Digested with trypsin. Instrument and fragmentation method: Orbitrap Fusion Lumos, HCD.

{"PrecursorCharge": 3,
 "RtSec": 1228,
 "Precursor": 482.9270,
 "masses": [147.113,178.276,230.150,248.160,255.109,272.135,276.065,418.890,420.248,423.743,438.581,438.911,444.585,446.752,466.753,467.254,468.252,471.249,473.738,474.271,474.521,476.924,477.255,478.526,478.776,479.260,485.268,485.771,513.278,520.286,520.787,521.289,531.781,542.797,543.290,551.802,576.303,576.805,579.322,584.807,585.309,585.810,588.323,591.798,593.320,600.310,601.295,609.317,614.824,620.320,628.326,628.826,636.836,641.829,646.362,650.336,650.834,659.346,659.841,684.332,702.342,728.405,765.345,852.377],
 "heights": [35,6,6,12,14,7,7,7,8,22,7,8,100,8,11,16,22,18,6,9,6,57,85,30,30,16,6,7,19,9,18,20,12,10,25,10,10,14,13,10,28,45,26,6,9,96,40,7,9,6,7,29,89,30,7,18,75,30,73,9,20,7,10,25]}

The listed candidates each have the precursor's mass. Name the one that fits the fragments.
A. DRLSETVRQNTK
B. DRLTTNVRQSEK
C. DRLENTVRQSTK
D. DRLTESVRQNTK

Choice A, DRLSETVRQNTK. The b and y ions that match come to 13 for A, 7 for B, 8 for C and 11 for D.

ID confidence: 0.99
Peak annotations: 147.113 (y1); 230.150 (y2-H2O); 248.160 (y2); 255.109 (b2-NH3); 272.135 (b2); 423.743 (y7++); 444.585 (y11+++); 476.924 (prec-H2O+++); 477.255 (prec-NH3+++); 479.260 (b8++); 531.781 (y9++); 543.290 (b9++); 579.322 (y10-H2O++); 588.323 (y10++); 591.798 (b10-NH3++); 600.310 (b10++); 601.295 (b5); 641.829 (b11-H2O++); 646.362 (y5); 650.834 (b11++); 684.332 (b6-H2O); 702.342 (b6); 728.405 (y6-NH3)